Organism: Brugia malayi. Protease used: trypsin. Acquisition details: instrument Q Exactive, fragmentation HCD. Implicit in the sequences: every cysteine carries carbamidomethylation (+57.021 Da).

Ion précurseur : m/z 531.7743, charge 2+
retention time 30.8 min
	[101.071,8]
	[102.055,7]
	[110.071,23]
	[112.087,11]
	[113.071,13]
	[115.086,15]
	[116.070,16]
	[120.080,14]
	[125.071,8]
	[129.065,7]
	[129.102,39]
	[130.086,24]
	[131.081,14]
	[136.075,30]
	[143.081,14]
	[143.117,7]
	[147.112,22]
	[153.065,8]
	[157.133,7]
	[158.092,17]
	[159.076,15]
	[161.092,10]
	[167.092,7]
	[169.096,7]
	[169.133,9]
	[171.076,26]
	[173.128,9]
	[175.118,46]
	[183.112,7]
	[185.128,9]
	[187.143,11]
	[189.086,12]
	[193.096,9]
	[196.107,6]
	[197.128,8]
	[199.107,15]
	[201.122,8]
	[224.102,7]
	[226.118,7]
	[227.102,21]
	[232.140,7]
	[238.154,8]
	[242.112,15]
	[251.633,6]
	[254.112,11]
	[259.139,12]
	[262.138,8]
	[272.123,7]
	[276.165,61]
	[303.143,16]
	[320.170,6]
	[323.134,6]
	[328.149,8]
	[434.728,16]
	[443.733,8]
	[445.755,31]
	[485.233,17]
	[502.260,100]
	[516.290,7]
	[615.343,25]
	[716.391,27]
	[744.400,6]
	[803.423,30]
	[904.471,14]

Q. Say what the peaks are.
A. {"175.118": "y1", "276.165": "y2", "502.260": "y4", "615.343": "y5", "716.391": "y6", "803.423": "y7", "904.471": "y8", "159.076": "b2", "158.092": "y1-NH3", "259.139": "y2-NH3", "485.233": "y4-NH3", "443.733": "y8-H2O 2+", "242.112": "b3-H2O", "131.081": "a2", "328.149": "int(PET)", "102.055": "immonium E", "112.087": "immonium R-NH3"}

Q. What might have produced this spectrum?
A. ASTSTLPETR
Confidence in the match: almost certain, 99%
Runners-up: none

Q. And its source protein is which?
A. Nucleolar protein 16 (Bm4225, A0A4E9EY58), residues 95 to 104 (other genes whose proteins hold it: 1).